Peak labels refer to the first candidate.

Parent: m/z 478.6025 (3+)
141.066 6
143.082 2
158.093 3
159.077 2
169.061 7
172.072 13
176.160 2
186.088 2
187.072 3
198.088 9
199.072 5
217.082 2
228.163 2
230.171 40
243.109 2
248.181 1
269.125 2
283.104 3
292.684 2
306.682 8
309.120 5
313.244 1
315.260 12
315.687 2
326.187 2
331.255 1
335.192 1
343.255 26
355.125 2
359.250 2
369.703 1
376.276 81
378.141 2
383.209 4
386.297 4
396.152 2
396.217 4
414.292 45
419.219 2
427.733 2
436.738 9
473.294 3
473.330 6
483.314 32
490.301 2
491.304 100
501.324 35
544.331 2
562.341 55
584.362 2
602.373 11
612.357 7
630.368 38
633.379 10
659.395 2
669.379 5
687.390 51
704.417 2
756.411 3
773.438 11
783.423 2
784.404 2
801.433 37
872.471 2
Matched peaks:
376.276  y(1) +K(tmt)
491.304  y(2) +D
562.341  y(3) +A
633.379  y(4) +A
343.255  b(1) +(tmt)-I
414.292  b(2) +A
501.324  b(3) +S
630.368  b(4) +E
687.390  b(5) +G
801.433  b(6) +N
872.471  b(7) +A
359.250  y(1)-NH3
473.294  y(2)-H2O
544.331  y(3)-H2O
483.314  b(3)-H2O
612.357  b(4)-H2O
669.379  b(5)-H2O
783.423  b(6)-H2O
784.404  b(6)-NH3
315.260  a(1)
386.297  a(2)
473.330  a(3)
602.373  a(4)
659.395  a(5)
773.438  a(6)
141.066  int AS-H2O
143.082  int AA
158.093  int NA-CO
159.077  int AS
169.061  int EG-H2O
172.072  int GN
186.088  int NA
187.072  int EG
199.072  int SE-H2O
217.082  int SE
243.109  int GNA
230.171  cleaved tag
Proposed peptide: (tmt)-IASEGNAADK(tmt), 99%
Theoretical neutral mass: 1432.7928 Da; Precursor mass error: -4.9 ppm; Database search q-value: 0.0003; Source protein: Muscle-specific protein 300 kDa (Msp300, M9MRD1); Taxon: Drosophila melanogaster; Neutral mass: 1432.786 Da

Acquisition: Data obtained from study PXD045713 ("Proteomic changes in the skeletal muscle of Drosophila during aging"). Derived from Drosophila melanogaster. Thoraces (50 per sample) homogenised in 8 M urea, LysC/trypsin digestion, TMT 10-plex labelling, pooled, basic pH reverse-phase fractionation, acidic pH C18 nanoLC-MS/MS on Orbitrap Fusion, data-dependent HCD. Sample details: run type: fraction series; strain: w1118; material: thorax (skeletal muscle), male; mixed conditions: age 1 week and 8 weeks; fraction: 10. Enzyme: trypsin. These are HCD spectra acquired on Orbitrap Fusion.